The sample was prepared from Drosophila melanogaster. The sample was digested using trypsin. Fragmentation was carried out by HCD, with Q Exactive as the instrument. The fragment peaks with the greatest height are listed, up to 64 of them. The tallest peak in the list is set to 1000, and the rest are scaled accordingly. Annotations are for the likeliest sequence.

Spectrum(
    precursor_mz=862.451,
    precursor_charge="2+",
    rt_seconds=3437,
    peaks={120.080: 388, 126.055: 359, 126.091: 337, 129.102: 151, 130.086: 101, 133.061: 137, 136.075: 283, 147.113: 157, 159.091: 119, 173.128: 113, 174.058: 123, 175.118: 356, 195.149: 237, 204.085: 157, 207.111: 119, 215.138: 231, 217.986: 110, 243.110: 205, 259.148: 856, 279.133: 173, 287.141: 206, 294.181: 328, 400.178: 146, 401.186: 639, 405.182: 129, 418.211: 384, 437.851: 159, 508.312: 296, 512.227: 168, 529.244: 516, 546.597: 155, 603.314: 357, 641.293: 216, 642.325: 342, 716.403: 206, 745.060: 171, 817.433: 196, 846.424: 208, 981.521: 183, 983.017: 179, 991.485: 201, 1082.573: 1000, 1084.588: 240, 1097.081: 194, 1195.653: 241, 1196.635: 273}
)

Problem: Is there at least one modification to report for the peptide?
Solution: Yes - an acetaldehyde adduct on the N-terminus and oxidation on M1.

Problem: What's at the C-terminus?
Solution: Lysine (K)

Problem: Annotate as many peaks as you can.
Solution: 147.113 is y1 +K | 294.181 is y2 +F | 508.312 is y4 +TL | 981.521 is y9 | 1082.573 is y10 +T | 1195.653 is y11 +I | 174.058 is b1 +[+26.0157]-M[+15.9949] | 287.141 is b2 +L | 401.186 is b3 +N | 529.244 is b4 +Q | 642.325 is b5 +I | 129.102 is y1-H2O | 130.086 is y1-NH3 | 259.148 is a2 | 215.138 is IT internal | 243.110 is NQ internal | 120.080 is imm. F

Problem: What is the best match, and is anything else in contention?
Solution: {"[+26.0157]-M[+15.9949]LNQITSSLADTLFK": "90%"}

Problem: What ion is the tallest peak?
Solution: The ion at m/z 1082.573 is y10, corresponding to the last 10 residues (TSSLADTLFK), charge 1+.

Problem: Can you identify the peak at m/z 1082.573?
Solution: m/z 1082.573 = y10; the last 10 residues (TSSLADTLFK), charge 1+.